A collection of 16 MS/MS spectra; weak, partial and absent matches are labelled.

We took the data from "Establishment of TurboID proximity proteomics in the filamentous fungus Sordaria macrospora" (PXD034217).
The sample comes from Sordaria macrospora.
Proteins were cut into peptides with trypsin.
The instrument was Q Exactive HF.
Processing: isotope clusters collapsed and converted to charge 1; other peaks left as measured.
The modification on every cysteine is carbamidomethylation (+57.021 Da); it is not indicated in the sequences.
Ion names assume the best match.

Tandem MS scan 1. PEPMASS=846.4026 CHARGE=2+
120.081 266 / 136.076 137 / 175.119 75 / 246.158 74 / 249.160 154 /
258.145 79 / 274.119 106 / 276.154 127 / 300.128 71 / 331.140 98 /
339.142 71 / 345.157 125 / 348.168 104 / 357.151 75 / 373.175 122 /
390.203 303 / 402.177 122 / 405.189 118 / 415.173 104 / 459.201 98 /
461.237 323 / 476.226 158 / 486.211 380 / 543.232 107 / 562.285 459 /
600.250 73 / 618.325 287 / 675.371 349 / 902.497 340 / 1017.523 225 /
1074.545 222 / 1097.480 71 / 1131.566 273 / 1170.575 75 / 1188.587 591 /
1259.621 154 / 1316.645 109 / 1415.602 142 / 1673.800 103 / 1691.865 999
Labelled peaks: none made
Rank 1: no peptide assigned

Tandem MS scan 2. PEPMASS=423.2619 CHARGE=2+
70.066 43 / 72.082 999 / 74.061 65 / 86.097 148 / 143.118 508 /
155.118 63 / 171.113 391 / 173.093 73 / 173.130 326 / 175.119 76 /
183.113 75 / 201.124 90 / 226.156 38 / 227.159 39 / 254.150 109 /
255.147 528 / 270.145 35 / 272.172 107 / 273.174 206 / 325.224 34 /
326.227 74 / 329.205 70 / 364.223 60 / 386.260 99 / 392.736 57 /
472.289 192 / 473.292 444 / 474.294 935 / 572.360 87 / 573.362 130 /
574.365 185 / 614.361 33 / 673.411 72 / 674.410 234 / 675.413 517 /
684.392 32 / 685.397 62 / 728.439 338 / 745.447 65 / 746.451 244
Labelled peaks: none made
Rank 1: unidentified

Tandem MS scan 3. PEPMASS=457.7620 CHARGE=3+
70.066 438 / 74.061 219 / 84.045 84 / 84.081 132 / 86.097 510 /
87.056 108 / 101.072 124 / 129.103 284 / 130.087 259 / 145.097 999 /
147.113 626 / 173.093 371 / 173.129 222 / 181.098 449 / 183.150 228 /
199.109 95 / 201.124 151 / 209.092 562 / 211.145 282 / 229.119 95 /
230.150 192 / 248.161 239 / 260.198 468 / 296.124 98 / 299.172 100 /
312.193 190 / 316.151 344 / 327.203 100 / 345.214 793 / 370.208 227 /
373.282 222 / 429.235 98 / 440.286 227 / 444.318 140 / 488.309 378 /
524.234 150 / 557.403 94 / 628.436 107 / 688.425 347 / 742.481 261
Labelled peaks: none made
Rank 1: unknown

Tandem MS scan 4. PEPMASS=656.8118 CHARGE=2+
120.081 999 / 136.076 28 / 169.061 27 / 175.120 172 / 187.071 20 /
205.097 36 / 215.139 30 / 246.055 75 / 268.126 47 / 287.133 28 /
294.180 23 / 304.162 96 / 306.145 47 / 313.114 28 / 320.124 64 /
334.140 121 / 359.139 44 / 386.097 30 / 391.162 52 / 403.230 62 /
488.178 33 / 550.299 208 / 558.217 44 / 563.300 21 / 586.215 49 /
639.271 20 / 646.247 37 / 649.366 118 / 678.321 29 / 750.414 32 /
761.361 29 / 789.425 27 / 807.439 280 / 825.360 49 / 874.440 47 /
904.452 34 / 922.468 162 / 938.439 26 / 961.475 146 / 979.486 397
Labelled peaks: none made
Rank 1: not identified

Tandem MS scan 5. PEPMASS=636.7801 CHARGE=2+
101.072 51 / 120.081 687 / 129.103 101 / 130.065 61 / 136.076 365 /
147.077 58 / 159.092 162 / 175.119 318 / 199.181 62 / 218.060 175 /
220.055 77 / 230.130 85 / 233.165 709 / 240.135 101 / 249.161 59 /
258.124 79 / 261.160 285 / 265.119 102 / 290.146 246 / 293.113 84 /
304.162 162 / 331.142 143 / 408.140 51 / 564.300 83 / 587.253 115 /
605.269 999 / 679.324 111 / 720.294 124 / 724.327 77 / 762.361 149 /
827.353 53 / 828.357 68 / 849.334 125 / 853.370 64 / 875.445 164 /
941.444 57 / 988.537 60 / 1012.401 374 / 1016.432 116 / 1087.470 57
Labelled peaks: none made
Rank 1: no peptide assigned

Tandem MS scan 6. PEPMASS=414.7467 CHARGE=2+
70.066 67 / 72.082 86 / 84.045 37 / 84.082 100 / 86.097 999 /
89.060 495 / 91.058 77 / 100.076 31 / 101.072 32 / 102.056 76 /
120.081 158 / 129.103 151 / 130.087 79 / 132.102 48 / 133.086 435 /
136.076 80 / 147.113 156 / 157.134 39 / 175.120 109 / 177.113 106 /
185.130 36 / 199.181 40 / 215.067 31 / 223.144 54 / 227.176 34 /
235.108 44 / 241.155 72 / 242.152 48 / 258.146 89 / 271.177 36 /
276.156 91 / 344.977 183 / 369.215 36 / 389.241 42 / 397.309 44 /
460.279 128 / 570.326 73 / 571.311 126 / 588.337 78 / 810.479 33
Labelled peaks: none made
Rank 1: none found

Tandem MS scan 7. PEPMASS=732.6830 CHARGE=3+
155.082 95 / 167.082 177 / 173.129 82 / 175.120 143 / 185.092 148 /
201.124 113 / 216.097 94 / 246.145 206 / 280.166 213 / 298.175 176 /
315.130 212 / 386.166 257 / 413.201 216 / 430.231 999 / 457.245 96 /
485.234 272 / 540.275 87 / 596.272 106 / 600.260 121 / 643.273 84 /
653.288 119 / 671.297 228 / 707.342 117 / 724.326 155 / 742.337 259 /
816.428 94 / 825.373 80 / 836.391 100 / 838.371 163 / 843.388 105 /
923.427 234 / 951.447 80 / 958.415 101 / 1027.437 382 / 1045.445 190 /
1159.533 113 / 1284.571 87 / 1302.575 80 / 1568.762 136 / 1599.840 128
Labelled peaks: 838.371: b7, 724.326: b6, 596.272: b5, 816.428: y7, 951.447: b8
Rank 1: HSEEIQNLMGQLENANQIK
Confidence: moderate

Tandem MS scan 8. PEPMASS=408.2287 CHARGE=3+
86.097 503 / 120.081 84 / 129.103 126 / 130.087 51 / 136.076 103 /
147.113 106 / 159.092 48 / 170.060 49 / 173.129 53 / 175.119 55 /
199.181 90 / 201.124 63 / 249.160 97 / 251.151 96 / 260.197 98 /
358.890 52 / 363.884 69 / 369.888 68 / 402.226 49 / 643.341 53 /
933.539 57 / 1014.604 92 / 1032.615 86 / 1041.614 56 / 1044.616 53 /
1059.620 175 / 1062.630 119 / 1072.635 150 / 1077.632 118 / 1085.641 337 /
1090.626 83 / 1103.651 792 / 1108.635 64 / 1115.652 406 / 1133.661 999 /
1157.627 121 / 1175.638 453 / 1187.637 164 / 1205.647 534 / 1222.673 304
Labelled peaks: none made
Rank 1: unknown

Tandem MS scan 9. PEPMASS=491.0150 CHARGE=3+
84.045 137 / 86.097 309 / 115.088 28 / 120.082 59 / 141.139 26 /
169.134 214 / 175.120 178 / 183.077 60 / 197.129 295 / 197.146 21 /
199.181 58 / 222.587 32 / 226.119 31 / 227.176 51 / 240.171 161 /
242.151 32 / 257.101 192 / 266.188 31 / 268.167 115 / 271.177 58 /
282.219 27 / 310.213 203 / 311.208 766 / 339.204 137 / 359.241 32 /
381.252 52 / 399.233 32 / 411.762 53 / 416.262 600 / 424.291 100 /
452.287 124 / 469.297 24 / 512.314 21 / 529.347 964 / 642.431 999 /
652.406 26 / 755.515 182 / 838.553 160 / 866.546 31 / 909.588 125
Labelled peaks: none made
Rank 1: not identified

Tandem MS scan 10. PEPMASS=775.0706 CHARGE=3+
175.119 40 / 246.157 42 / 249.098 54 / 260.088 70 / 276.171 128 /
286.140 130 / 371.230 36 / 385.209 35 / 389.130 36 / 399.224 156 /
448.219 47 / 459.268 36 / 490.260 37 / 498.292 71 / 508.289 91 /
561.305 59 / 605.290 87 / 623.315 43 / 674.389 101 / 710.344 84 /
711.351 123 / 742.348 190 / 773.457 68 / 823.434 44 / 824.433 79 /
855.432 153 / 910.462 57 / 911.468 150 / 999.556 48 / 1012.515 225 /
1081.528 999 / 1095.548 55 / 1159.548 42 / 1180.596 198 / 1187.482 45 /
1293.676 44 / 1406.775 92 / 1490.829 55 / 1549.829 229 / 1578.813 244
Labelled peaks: none made
Rank 1: unassigned

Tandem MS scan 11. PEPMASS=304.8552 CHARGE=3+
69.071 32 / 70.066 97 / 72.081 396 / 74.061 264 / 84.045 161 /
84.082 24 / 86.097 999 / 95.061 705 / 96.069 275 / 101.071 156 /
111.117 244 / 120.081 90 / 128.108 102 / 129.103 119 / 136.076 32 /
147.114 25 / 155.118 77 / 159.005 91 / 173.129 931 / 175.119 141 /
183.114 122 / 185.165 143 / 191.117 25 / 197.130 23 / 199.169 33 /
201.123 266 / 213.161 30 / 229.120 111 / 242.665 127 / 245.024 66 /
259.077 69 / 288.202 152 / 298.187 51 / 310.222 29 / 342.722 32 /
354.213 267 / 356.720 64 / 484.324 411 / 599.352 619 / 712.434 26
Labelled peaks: none made
Rank 1: not identified

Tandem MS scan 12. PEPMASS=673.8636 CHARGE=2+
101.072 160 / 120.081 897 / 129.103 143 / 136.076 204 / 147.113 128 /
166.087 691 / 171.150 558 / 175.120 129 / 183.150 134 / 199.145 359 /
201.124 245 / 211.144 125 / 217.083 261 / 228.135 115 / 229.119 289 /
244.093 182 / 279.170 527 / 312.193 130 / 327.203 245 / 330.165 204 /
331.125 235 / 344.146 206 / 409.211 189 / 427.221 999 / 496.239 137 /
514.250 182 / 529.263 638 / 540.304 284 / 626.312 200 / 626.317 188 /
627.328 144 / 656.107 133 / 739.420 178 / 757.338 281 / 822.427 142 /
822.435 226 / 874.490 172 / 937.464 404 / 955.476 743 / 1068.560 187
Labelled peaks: none made
Rank 1: unknown

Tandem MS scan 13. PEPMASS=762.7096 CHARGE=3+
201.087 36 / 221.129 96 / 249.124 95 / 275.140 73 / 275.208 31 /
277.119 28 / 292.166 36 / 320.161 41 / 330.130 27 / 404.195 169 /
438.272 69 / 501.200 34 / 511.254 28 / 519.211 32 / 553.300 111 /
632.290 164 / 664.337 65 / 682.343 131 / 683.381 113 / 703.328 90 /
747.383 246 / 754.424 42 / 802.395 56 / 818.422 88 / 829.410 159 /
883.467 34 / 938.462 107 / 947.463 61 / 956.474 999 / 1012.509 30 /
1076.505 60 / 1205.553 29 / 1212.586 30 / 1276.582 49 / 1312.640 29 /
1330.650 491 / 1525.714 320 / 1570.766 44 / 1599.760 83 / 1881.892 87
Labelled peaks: none made
Rank 1: unidentified

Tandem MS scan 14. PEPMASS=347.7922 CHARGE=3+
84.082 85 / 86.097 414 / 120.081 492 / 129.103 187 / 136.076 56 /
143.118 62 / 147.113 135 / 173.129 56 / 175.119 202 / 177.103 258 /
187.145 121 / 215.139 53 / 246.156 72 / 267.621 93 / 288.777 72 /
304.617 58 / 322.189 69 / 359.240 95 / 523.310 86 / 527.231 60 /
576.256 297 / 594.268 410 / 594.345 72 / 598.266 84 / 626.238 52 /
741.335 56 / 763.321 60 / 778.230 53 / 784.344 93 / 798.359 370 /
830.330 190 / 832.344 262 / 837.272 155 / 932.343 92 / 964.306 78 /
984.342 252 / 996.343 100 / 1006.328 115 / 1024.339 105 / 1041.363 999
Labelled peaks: none made
Rank 1: unassigned

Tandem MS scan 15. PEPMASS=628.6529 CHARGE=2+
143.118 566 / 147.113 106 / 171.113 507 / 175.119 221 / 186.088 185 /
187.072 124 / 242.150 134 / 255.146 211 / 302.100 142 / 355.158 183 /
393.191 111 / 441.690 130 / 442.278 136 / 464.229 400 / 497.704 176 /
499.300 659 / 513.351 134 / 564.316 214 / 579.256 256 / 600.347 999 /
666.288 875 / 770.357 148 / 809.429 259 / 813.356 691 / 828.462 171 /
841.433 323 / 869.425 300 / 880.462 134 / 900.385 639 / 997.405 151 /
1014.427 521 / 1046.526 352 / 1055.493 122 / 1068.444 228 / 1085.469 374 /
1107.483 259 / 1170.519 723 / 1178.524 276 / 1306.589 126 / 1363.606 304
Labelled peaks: none made
Rank 1: none found

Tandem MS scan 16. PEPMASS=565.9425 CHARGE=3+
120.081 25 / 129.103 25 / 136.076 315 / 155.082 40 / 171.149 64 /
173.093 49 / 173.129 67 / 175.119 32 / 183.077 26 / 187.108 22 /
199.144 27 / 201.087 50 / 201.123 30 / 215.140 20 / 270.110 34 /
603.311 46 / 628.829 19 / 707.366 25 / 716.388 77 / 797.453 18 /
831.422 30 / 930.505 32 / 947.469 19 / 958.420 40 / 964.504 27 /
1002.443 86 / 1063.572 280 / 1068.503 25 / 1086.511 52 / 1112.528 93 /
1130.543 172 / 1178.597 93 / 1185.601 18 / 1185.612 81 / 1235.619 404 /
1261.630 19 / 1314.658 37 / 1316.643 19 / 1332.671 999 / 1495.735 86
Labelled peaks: none made
Rank 1: unidentified